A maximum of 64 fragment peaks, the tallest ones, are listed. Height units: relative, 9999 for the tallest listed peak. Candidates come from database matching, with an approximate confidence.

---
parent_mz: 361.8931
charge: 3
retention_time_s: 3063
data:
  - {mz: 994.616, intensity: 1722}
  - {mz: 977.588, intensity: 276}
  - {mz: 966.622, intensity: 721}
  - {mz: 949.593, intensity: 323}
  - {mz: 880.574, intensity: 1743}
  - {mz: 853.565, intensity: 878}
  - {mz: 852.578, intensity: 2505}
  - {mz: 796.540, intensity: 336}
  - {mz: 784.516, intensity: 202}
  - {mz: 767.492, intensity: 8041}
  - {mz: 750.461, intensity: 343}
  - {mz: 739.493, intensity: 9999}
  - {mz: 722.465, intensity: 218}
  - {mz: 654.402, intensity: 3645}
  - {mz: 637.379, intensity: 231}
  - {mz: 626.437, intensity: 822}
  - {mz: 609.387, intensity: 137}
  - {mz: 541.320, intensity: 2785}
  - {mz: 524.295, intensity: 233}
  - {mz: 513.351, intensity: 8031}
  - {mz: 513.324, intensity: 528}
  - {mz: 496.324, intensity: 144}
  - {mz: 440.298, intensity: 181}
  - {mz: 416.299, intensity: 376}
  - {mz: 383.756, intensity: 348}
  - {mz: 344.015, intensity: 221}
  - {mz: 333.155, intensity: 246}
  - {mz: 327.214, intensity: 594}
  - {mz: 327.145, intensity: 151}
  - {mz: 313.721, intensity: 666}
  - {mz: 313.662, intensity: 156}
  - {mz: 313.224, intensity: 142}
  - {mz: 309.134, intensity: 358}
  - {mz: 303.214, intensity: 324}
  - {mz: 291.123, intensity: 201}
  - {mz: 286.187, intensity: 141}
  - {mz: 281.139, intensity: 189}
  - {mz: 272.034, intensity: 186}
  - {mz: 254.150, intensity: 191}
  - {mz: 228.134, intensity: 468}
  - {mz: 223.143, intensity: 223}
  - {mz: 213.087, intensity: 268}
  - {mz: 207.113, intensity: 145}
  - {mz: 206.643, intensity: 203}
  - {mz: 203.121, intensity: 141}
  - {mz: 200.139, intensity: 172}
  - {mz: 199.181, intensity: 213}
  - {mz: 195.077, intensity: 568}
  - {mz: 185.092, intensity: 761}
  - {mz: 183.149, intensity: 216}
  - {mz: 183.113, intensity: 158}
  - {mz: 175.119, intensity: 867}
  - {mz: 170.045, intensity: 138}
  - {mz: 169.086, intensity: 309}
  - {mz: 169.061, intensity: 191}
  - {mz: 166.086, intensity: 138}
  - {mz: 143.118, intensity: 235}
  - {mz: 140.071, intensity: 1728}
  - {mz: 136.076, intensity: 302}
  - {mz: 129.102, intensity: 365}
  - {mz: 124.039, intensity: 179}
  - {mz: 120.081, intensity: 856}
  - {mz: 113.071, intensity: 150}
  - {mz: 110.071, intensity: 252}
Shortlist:
- RVREIIINA	99%
Formula: C47H86N16O13; Theoretical neutral mass: 1082.6560 Da; Backbone bonds with an ion: 6 of 8; Order taken from the database: R1-R3
Identified fragments:
b2-NH3++: 120.081
b3++: 206.643
a4+: 513.324
b4-NH3+: 524.295
b4+: 541.320
b5-NH3+: 637.379
b5+: 654.402
a6+: 739.493
b6-NH3+: 750.461
b6+: 767.492
a7+: 852.578
b7+: 880.574
a8+: 966.622
b8-NH3+: 977.588
b8+: 994.616

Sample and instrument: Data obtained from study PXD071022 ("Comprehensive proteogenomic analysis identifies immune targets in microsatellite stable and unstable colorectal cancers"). The sample is from Homo sapiens. Experimental condition: material: primary tumor tissue (colon); clinical group: colorectal adenocarcinoma; extract: HLA class I peptides (W6/32 immunoprecipitation). The samples were not digested with a protease. The experiment used Orbitrap Ascend as its mass spectrometer.